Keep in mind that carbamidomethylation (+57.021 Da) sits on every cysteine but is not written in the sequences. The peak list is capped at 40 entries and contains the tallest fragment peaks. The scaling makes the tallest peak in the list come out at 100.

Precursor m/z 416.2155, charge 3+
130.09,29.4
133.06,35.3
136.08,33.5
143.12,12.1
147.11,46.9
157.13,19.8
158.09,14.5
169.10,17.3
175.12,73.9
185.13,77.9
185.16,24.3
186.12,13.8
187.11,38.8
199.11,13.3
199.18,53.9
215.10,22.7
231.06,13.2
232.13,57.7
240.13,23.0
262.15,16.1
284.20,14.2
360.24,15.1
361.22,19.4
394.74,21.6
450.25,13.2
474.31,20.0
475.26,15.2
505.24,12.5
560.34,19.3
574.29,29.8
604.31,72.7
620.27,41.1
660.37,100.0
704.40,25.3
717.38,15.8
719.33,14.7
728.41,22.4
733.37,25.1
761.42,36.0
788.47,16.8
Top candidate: VDDEKGELVSR
Confidence: very strong, 99%
Calculated mass: 1245.6201 Da
Matched intensity: 33%
Cleavages seen: 8 of 10
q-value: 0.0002
Measured neutral mass: 1245.625 Da
Residues the ladder does not order: D3-E4, G6-E7
Ions assigned: 175.12 y1+ +R, 262.15 y2+ +S, 361.22 y3+ +V, 474.31 y4+ +L, 660.37 y6+ +GE, 788.47 y7+ +K, 394.74 y7++, 574.29 y10++ +DDE, 215.10 b2+ +VD, 158.09 y1-NH3+, 450.25 y8-H2O++, 187.11 a2+

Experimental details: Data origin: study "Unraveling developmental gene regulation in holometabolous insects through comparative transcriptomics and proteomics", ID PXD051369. Species sampled: Bombyx mori. Experimental condition: material: whole animal; time: pupa, day 3 post-pupation; stage: pupa. Enzyme: trypsin. MS instrument: Orbitrap Exploris 480 | fragmentation: HCD.